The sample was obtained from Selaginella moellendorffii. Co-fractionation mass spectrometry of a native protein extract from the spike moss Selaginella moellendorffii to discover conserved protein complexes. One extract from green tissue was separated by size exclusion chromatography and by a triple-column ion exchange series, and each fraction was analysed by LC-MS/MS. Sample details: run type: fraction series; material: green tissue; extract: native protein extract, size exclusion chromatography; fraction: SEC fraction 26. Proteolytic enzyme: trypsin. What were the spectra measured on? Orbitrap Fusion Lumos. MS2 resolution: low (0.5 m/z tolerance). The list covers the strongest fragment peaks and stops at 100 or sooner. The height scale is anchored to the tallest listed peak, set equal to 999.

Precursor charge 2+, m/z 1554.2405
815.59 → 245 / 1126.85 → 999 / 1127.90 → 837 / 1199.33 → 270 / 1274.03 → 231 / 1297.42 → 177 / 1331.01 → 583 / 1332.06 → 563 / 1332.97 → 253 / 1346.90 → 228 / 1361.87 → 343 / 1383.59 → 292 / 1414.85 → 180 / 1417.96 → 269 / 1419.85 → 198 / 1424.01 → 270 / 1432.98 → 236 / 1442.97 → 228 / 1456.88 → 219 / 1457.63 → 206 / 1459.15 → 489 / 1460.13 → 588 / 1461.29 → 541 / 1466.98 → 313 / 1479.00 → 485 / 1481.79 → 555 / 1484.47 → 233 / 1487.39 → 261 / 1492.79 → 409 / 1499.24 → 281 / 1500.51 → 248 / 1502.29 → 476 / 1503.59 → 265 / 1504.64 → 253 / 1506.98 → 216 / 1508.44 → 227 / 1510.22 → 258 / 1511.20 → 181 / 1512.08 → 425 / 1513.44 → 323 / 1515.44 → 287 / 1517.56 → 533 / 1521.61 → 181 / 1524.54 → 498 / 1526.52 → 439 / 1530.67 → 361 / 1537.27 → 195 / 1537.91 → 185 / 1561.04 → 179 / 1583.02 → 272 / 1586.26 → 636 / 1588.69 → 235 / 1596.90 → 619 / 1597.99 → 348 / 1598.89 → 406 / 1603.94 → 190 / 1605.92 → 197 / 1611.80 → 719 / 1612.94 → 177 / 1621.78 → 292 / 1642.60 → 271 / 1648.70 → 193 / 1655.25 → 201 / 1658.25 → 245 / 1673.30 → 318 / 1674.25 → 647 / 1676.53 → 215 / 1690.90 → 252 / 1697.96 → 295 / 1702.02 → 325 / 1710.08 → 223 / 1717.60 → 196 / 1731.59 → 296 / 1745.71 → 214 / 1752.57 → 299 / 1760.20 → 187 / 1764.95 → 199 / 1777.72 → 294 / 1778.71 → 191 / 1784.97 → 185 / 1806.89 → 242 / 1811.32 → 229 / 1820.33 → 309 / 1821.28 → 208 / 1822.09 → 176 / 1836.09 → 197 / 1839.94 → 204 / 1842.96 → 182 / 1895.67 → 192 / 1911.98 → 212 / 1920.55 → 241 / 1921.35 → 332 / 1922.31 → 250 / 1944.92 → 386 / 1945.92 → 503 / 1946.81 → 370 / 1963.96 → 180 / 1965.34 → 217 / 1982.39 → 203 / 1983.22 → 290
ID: LDATANDIEDETFDVQGFPTLYLYTGAK
ID confidence: 0.90
Close rivals: none
Mods: none; Elemental formula: C140H207N31O49; Calculated mass: 3106.4659 Da; Mass error: +0.2 ppm; Backbone bonds with an ion: 8 of 27; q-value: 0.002; Precursor neutral mass: 3106.466 Da; Order taken from the database: L1-E11, D14-V15, P19-L21, Y22-K28
Fragment assignments: 1126.85 y10 | 1127.90 y10 13C | 1331.01 y12 | 1332.06 y12 13C | 1459.15 y13 | 1921.35 y17 | 1673.30 y15 | 1820.33 y16 | 1417.96 b13-H2O | 1922.31 y17 13C | 815.59 y7 | 1274.03 y11 | 1821.28 y16 13C